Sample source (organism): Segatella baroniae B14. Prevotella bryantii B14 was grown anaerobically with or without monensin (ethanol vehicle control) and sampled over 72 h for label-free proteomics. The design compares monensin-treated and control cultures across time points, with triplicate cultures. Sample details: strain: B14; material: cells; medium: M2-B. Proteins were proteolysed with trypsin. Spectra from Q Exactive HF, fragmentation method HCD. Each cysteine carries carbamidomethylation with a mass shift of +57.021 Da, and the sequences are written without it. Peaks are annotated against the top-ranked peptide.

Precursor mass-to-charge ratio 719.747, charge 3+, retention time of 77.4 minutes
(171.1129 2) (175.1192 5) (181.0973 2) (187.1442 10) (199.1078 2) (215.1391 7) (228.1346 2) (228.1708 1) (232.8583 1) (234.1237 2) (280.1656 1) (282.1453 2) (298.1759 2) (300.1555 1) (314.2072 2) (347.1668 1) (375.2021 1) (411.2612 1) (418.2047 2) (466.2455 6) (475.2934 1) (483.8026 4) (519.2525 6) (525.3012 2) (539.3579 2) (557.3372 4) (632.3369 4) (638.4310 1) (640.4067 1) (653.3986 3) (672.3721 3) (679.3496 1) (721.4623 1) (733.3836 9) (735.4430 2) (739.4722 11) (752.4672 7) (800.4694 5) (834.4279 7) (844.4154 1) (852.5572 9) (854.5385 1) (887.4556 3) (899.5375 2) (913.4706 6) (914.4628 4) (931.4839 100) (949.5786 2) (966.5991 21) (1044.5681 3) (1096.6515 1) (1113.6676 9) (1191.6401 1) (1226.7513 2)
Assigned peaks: y1 (175.12) | y3 (347.17) | y4 (418.20) | y5 (519.25) | y6 (632.34) | y7 (733.38) | y8 (834.43) | y9 (931.48) | y9²⁺ (466.25) | y10 (1044.57) | y11 (1191.64) | b2 (215.14) | b3 (314.21) | b5 (539.36) | b6 (640.41) | b7 (739.47) | b8 (852.56) | b9 (966.60) | b9²⁺ (483.80) | b10 (1113.67) | b10²⁺ (557.34) | b11 (1226.75) | y9-H2O (913.47) | y9-NH3 (914.46) | b7-H2O (721.46) | b9-NH3 (949.58) | b9-NH3²⁺ (475.29) | b12-H2O²⁺ (653.40) | a2 (187.14) | int PT-CO (171.11) | int PT-H2O (181.10) | int PT (199.11) | int IN (228.13) | int VK (228.17) | int PTV-H2O (280.17) | int PTT-H2O (282.15) | int PTV (298.18) | int PTT (300.16) | int INF (375.20) | int PTVI (411.26) | int PTVIN (525.30) | int PTVINF (672.37)
Proposed sequence: TLVKPTVINFIPTTLTAGDR
ID confidence: 99%
Monoisotopic mass: 2156.2205 Da
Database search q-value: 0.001
Measured neutral mass: 2156.219 Da
Cleavage: one end was not made by the enzyme